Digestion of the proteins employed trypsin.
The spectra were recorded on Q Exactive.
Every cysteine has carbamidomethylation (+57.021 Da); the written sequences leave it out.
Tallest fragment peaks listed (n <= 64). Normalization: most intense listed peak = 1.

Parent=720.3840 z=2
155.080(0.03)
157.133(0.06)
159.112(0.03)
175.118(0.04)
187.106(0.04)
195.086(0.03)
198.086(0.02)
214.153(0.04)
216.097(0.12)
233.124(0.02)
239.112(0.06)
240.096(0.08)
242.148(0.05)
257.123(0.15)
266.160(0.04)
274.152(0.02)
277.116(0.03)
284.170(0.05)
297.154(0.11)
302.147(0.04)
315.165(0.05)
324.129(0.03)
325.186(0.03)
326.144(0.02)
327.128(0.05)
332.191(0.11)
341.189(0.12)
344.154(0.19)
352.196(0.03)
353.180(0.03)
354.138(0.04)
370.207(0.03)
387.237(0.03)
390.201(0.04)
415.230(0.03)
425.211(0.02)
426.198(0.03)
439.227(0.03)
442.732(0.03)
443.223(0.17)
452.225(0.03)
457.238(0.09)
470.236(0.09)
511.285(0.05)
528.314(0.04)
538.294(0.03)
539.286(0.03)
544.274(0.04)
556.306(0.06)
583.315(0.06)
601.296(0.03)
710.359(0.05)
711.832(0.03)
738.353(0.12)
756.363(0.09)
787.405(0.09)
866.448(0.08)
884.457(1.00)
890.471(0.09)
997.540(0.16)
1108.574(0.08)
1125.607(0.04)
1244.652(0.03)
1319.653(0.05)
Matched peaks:
284.170: y2
341.189: y3
470.236: y4
583.315: y5
787.405: y7
884.457: y8
442.732: y8^2+
997.540: y9
1125.607: y10
187.106: b2
315.165: b3
443.223: b4
556.306: b5
266.160: y2-H2O
452.225: y4-H2O
866.448: y8-H2O
1108.574: y10-NH3
297.154: b3-H2O
425.211: b4-H2O
426.198: b4-NH3
538.294: b5-H2O
159.112: a2
415.230: a4
528.314: a5
155.080: int(PG)
195.086: int(GH)
198.086: int(SQ-H2O)
214.153: int(QL-CO)
216.097: int(SQ)
242.148: int(QL)
257.123: int(QQ)
302.147: int(PGF)
324.129: int(EGH)
326.144: int(SQQ-H2O)
344.154: int(SQQ)
370.207: int(QQL)
390.201: int(FIE)
457.238: int(SQQL)
544.274: int(PGFIE)
601.296: int(PGFIEG)
Suggested sequence: VSQQLPGFIEGHK
Estimated probability: 0.99
Calculated mass: 1438.7569 Da | Explained intensity: 74% | Backbone bonds with an ion: 9 of 12 | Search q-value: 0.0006 | Measured neutral mass: 1438.753 Da